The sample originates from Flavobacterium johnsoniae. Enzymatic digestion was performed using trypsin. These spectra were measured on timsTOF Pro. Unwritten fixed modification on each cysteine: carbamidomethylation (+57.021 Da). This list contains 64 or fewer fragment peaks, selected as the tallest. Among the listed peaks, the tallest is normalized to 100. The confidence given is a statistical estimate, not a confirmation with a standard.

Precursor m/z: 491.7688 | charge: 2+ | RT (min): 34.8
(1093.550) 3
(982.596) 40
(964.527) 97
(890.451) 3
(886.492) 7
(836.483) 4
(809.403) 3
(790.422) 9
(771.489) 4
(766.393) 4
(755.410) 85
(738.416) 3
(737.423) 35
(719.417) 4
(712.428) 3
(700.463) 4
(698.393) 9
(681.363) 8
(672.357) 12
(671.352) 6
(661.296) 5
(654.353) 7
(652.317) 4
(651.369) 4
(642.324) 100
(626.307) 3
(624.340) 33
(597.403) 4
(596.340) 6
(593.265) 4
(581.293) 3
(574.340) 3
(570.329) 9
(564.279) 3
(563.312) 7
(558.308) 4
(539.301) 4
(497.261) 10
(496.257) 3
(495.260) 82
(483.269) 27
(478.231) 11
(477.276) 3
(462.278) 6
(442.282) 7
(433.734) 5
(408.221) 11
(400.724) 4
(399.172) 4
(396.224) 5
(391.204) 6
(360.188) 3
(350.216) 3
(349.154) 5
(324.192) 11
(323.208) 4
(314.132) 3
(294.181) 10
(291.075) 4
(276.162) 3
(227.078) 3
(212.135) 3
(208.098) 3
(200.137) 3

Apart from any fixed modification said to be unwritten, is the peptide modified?
Modifications to report: none.

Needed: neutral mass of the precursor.
981.523 Da, which is the difference m/z − 1.00728 multiplied by 2.

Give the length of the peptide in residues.
Peptide length = 8 residues.

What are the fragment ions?
ion	m/z
y2 +FK	294.181
y3 +N	408.221
y4 +S	495.260
y5 +F	642.324
y6 +L	755.410
y3-NH3	391.204
y4-NH3	478.231
b3-H2O	323.208
b3-NH3	324.192
b6-H2O	671.352
a2	200.137

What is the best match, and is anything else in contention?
{"QVLFSNFK": 0.99}